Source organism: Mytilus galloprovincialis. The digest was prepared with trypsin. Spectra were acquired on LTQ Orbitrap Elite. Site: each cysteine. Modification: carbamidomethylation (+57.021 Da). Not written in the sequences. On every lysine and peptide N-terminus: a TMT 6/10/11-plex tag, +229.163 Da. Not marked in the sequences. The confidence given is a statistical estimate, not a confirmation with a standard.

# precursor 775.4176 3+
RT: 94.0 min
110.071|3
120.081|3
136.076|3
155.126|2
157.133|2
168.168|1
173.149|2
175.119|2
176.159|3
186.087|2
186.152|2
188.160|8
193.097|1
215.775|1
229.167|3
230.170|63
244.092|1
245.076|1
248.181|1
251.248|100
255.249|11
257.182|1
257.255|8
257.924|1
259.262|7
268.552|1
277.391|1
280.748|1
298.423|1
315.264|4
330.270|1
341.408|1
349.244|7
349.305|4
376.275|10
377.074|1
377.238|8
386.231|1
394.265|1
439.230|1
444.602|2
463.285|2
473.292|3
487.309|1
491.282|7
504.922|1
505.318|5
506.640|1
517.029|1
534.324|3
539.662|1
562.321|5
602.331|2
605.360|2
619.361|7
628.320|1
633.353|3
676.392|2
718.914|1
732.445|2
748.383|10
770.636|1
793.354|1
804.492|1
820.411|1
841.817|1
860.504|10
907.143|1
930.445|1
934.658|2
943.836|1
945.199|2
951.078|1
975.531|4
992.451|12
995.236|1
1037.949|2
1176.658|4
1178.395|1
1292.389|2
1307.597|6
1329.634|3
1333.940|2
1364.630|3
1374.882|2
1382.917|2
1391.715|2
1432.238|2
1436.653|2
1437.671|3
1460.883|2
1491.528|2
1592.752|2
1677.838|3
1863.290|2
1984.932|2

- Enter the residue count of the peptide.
  It has 15 residues.

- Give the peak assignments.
  230.170 (whole tag) | 992.451 (b7) | 860.504 (y6) | 748.383 (b5) | 376.275 (y1) | 377.238 (b1) | 491.282 (b2) | 619.361 (y3) | 349.244 (a1) | 505.318 (y2) | 562.321 (b3) | 975.531 (y7) | 633.353 (b4) | 534.324 (a3) | 120.081 (immonium F) | 463.285 (a2) | 732.445 (y4) | 602.331 (y3-NH3) | 605.360 (a4) | 244.092 (int DGA) | 487.309 (y2-H2O)

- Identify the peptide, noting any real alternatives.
  FNAADEDKDGALNEK, 0.99

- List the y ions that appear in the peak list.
  y1, y2, y3, y4, y6 and y7.

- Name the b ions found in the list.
  b1, b2, b3, b4, b5 and b7.